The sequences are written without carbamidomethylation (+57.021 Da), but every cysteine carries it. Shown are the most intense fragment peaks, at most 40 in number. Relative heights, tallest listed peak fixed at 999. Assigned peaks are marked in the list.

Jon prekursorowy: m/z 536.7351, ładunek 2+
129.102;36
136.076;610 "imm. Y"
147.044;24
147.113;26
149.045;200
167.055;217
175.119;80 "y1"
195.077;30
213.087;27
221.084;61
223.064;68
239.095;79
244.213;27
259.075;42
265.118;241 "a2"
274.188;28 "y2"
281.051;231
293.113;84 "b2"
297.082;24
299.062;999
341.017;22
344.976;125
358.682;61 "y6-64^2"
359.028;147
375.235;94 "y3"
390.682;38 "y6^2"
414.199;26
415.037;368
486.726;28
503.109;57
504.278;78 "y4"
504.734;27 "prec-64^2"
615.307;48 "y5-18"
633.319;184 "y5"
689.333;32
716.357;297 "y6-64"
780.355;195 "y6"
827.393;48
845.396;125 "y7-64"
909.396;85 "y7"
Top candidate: YEM[Oxidation]EETVR 99%
Elemental formula: C44H69N11O18S
Calculated mass: 1071.4543 Da
Precursor error: +1.3 ppm
Intensity explained: 44%
Bond coverage: 7 of 7
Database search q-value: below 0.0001
From protein: 3-ketoacyl-CoA synthase (EHI_112870, C4M9M6)
Species: Entamoeba histolytica
Order not shown by the fragments: none

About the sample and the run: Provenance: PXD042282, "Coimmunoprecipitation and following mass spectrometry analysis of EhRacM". Biological source: Entamoeba histolytica HM-1:IMSS. Recorded for this sample: strain: HM-1:IMSS; material: trophozoites; genotype: HA-EhRacM overexpression; treatment: DSP crosslinking; medium: BIS medium; extract: anti-HA co-immunoprecipitation eluate. enzyme=trypsin. The experiment used Orbitrap Fusion Lumos as its mass spectrometer.